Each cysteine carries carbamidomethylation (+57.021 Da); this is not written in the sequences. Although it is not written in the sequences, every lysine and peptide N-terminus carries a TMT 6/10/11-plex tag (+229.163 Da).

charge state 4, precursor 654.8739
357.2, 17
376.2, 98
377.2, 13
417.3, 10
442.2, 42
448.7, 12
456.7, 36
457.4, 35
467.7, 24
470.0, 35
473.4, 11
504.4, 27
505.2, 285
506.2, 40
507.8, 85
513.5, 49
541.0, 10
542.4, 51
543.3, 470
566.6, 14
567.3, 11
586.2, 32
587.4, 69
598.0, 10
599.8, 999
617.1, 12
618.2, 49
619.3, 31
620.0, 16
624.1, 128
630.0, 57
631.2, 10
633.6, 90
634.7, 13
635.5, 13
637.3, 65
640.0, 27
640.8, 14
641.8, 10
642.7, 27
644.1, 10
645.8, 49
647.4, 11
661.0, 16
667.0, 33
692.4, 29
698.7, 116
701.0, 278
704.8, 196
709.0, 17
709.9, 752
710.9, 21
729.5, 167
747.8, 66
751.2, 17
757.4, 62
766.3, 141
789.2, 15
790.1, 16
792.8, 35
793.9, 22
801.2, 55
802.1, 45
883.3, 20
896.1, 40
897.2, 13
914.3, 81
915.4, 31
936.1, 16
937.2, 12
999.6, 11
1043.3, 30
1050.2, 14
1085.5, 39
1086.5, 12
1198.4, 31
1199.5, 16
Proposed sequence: ILMAAPGMAIPPFIMNTLEK - very high, 99%
Modified residues: only the fixed ones
Theoretical neutral mass: 2615.4659 Da
Cleavages seen: 9 of 19
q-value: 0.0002
Protein match: Sideroflexin-1 (Sfxn1, Q99JR1)
Position in protein: 234-253
Observed mass: 2615.466 Da
Order not shown by the fragments: I1-M3, G7-M8, P11-T17
Peak labels: 376.2 [y1], 377.2 [y1 iso1], 505.2 [y2], 506.2 [y2 iso1], 507.8 [b8++], 543.3 [b9++], 587.4 [b3], 599.8 [b10++], 618.2 [y3], 701.0 [y10-H2O++], 709.9 [y10++], 729.5 [b5], 757.4 [y11-H2O++], 766.3 [y11++], 896.1 [y14++], 1085.5 [b9], 1086.5 [b9 iso1]

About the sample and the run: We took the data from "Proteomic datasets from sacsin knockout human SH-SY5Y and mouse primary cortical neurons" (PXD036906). Species sampled: Mus musculus. The digest was prepared with trypsin. Precursors were fragmented using CID. Fragments were measured at unit resolution, so match them within 0.5 m/z.